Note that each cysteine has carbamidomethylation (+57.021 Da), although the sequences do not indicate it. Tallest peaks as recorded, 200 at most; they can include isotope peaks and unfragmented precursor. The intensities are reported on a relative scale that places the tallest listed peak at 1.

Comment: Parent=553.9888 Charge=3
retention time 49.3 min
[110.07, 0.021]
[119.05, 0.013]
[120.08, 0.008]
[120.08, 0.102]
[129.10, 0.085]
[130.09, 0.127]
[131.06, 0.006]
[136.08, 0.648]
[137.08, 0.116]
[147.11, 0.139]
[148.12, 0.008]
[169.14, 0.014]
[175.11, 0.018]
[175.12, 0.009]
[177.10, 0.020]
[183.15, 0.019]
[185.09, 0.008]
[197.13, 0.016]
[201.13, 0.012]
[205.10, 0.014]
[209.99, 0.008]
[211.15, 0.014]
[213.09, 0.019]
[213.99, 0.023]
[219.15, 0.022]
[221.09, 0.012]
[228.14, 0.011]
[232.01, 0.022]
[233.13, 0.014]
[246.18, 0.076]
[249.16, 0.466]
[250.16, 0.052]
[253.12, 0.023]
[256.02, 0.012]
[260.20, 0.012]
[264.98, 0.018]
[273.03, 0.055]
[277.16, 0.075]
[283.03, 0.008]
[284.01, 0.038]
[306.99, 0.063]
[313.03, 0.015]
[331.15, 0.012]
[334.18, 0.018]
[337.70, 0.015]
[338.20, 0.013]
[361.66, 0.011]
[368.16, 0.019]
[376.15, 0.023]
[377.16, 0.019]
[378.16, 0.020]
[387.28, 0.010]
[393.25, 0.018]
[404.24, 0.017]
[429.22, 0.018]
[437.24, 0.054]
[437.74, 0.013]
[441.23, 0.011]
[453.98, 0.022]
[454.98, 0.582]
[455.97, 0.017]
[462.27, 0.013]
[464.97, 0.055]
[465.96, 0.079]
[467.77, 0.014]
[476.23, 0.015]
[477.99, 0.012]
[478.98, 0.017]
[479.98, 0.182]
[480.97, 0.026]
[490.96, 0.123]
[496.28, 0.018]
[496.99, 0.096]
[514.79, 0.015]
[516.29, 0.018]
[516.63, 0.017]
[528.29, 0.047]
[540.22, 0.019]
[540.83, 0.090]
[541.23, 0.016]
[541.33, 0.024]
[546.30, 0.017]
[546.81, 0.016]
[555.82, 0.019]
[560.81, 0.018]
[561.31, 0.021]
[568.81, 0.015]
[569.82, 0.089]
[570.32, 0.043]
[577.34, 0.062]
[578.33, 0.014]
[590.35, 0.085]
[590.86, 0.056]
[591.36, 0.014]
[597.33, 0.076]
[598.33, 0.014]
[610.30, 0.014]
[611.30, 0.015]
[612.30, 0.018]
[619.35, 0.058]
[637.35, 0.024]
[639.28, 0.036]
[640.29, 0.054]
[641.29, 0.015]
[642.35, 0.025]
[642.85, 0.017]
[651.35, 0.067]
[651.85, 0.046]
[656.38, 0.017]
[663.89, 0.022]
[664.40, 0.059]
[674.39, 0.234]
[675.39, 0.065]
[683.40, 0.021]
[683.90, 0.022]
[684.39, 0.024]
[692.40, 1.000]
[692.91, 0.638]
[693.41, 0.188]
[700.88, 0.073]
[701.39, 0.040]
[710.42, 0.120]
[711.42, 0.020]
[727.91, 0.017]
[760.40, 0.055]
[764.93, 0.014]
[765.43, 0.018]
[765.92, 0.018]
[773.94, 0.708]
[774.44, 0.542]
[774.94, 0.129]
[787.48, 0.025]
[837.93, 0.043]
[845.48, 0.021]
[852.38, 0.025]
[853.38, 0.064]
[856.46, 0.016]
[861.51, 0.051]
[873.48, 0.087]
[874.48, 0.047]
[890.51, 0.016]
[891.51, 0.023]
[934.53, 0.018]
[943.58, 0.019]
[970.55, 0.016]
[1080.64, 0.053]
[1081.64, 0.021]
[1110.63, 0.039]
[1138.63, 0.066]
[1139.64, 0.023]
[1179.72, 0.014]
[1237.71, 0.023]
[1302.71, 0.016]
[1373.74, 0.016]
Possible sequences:
#1 IYGFVHRIPPSFVK, 99%
PTMs: none; Mass error: +9.0 ppm; Explained intensity: 65%; Species: Homo sapiens
Annotation: 147.11 (y1), 246.18 (y2), 393.25 (y3), 197.13 (y3++), 577.34 (y5), 674.39 (y6), 337.70 (y6++), 787.48 (y7), 943.58 (y8), 1080.64 (y9), 540.83 (y9++), 1179.72 (y10), 590.35 (y10++), 663.89 (y11++), 692.40 (y12++), 773.94 (y13++), 516.29 (y13+++), 277.16 (b2), 334.18 (b3), 873.48 (b7), 437.24 (b7++), 129.10 (y1-H2O), 130.09 (y1-NH3), 462.27 (y4-H2O), 656.38 (y6-H2O), 683.40 (y12-H2O++), 683.90 (y12-NH3++), 764.93 (y13-H2O++), 765.43 (y13-NH3++), 856.46 (b7-NH3), 249.16 (a2), 845.48 (a7), 177.10 (internal GF-CO), 183.15 (internal IP-CO), 185.09 (internal PS), 205.10 (internal GF), 211.15 (internal IP), 221.09 (internal YG), 368.16 (internal YGF), 441.23 (internal GFVH), 110.07 (Imm-H), 120.08 (Imm-F), 136.08 (Imm-Y), 137.08 (Imm-Y 13C), 148.12 (y1 13C), 250.16 (a2 13C), 338.20 (y6++ 13C), 437.74 (b7++ 13C), 516.63 (y13+++ 13C), 541.33 (y9++ 13C), 590.86 (y10++ 13C), 591.36 (y10++ 13C2), 675.39 (y6 13C), 692.91 (y12++ 13C), 693.41 (y12++ 13C2), 774.44 (y13++ 13C), 774.94 (y13++ 13C2), 874.48 (b7 13C), 1081.64 (y9 13C)

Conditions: The material is from Homo sapiens. Protein cleavage by trypsin. These are HCD spectra.